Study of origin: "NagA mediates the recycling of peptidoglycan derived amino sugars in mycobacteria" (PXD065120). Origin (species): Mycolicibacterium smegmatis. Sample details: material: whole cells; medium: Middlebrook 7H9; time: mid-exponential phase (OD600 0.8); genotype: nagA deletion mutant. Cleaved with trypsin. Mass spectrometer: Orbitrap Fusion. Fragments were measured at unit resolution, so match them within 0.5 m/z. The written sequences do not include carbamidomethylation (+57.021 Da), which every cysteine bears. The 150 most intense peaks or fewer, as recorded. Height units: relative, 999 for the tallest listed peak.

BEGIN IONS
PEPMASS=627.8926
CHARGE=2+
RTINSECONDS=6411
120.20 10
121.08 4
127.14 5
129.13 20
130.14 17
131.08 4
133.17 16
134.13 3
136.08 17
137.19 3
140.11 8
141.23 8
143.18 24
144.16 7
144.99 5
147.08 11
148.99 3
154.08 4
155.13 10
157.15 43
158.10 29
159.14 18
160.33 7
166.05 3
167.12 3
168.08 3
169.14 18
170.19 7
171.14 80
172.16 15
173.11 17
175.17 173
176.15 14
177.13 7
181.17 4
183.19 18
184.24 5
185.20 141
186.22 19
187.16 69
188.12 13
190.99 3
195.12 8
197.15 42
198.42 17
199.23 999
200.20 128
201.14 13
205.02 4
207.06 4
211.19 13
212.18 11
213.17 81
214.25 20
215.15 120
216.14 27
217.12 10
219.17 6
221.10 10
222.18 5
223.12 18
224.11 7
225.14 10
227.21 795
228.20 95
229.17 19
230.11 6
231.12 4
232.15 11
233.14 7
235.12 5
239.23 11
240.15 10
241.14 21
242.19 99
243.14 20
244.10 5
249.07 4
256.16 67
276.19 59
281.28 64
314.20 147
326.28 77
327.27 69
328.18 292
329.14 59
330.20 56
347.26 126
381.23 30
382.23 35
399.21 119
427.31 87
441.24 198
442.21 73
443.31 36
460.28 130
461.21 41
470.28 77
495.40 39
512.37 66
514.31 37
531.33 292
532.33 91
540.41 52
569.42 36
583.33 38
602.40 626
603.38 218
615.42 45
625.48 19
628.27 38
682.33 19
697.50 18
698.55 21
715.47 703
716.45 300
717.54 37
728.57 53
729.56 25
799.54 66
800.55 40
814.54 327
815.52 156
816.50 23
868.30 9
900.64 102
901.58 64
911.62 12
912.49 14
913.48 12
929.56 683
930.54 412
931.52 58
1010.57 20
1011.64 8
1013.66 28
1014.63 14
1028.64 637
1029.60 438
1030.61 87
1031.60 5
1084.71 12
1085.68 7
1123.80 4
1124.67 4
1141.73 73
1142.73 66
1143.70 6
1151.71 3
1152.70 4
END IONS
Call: LLVDVLAALATR
Reliability: 99%
Not ruled out: none found
PTMs: none
Chemical formula: C57H103N15O16
Precursor error: -0.1 ppm
Intensity explained: 68%
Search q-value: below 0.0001
Source protein: Phosphoribosylglycinamide formyltransferase (purN, I7FKH1)
Residues the ladder does not order: none
Peak assignments: 175.17 is y1 +R, 276.19 is y2 +T, 347.26 is y3 +A, 460.28 is y4 +L, 531.33 is y5 +A, 602.40 is y6 +A, 715.47 is y7 +L, 814.54 is y8 +V, 929.56 is y9 +D, 1028.64 is y10 +V, 1141.73 is y11 +L, 227.21 is b2 +LL, 326.28 is b3 +V, 441.24 is b4 +D, 540.41 is b5 +V, 157.15 is y1-H2O, 514.31 is y5-NH3, 1010.57 is y10-H2O, 199.23 is a2, 512.37 is a5, 461.21 is y4 M+1, 532.33 is y5 M+1, 603.38 is y6 M+1, 716.45 is y7 M+1, 815.52 is y8 M+1, 930.54 is y9 M+1, 1029.60 is y10 M+1, 1142.73 is y11 M+1